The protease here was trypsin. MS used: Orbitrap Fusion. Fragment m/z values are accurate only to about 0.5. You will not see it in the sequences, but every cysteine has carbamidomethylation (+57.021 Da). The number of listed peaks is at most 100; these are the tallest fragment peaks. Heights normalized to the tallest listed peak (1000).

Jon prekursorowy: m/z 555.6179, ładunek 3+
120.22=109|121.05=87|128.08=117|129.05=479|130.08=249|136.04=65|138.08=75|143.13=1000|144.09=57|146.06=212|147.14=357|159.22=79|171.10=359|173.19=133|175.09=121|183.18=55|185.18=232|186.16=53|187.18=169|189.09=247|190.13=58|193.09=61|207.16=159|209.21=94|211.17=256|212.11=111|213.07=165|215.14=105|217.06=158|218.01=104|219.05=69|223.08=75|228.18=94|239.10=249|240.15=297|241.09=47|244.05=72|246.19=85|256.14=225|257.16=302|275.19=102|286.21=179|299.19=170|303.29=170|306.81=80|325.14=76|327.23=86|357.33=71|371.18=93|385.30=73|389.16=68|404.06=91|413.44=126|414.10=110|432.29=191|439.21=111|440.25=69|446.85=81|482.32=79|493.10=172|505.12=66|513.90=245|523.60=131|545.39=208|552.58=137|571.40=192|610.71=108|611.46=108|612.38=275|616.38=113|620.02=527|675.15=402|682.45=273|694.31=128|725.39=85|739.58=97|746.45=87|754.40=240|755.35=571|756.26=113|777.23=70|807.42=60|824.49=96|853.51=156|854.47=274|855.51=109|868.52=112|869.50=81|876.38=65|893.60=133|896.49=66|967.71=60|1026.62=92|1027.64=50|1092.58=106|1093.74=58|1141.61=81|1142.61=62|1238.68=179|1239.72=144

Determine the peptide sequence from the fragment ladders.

A neutral mass of 1663.832 Da follows from the precursor at m/z 555.6179 with charge 3+.

The y ions, taken from the C-terminus, build up from water plus a proton (19.018):
y1 147.14: +128.12 = K/Q
y2 246.19: +99.05 = V
y3 303.29: +57.10 = G
y4 432.29: +129.00 = E
y5 545.39: +113.10 = L/I
y6 682.45: +137.06 = H
y7 868.52: +186.07 = W
y9 1026.62: +158.10 = a gap, perhaps A + S, or G + T
y10 1141.61: +114.99 = D
y11 1238.68: +97.07 = P
Mass difference, last y ion to MH+: 426.16 = an unread stretch

Reading the b ions from the N-terminus, with a proton (1.007) as the start:
b2 171.10: +170.09 = a gap, perhaps A + V, or G + L/I
b3 299.19: +128.09 = K/Q

The complement of y 1238.68 lies 127.98 from b 299.19: K/Q

Sequence with mass gaps: <170.09>(K/Q)(K/Q)PD<158.10>WHLEGV(K/Q). Mass does not tell L from I, so L stands for either.

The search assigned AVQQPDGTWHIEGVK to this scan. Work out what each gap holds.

AV weighs 170.106, for the gap of 170.09.
GT weighs 158.069, for the gap of 158.10.
Its calculated mass is 1663.832 Da, and the precursor gives 1663.832.

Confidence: near certain, 99%
Fragment matches: y1+ at 147.14; y2+ at 246.19; y3+ at 303.29; y4+ at 432.29; y5+ at 545.39; y6+ at 682.45; y7+ at 868.52; y9+ at 1026.62; y9++ at 513.90; y10+ at 1141.61; y10++ at 571.40; y11+ at 1238.68; y11++ at 620.02; b2+ at 171.10; b3+ at 299.19; y1-H2O+ at 129.05; y2-H2O+ at 228.18; y3-NH3+ at 286.21; a2+ at 143.13; Imm-W at 159.22; y9+ isotope at 1027.64; y10+ isotope at 1142.61; y11+ isotope at 1239.72